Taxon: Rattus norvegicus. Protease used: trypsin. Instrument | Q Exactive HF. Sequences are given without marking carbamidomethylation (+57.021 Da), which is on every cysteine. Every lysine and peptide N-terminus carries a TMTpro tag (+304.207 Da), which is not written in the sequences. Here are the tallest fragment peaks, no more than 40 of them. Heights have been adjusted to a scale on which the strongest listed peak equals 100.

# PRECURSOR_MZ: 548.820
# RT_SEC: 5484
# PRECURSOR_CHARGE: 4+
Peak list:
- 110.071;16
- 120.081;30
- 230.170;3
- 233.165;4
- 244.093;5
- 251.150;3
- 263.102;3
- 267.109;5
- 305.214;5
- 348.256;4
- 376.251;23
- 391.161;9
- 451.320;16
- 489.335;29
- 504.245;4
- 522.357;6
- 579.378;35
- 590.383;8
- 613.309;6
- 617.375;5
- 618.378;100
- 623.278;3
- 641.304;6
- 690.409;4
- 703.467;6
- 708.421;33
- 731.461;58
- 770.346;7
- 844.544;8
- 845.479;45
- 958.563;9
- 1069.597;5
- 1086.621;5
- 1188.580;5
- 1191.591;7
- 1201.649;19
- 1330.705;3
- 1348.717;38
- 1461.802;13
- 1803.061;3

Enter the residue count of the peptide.
14 amino acid residues.

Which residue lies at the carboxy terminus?
It is lysine (K).

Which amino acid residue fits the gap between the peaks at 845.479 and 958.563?
The gap is 113.084, which matches leucine or isoleucine (L/I), residue mass 113.084.

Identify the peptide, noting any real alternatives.
ALELLFDQLHEGAK (confidence 0.99)

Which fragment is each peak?
451.320  y1
522.357  y2
579.378  y3
708.421  y4
845.479  y5
958.563  y6
1086.621  y7
1201.649  y8
1348.717  y9
1461.802  y10
376.251  b1
489.335  b2
618.378  b3
731.461  b4
844.544  b5
690.409  y4-H2O
1069.597  y7-NH3
1330.705  y9-H2O
348.256  a1
590.383  a3
703.467  a4
244.093  internal DQ
251.150  internal LH
263.102  internal FD
267.109  internal HE
391.161  internal FDQ
504.245  internal LFDQ
110.071  Imm-H
120.081  Imm-F
305.214  whole tag

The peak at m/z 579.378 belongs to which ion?
m/z: 579.378 | Ion: y3 | Description: the last 3 residues (GAK), charge 1+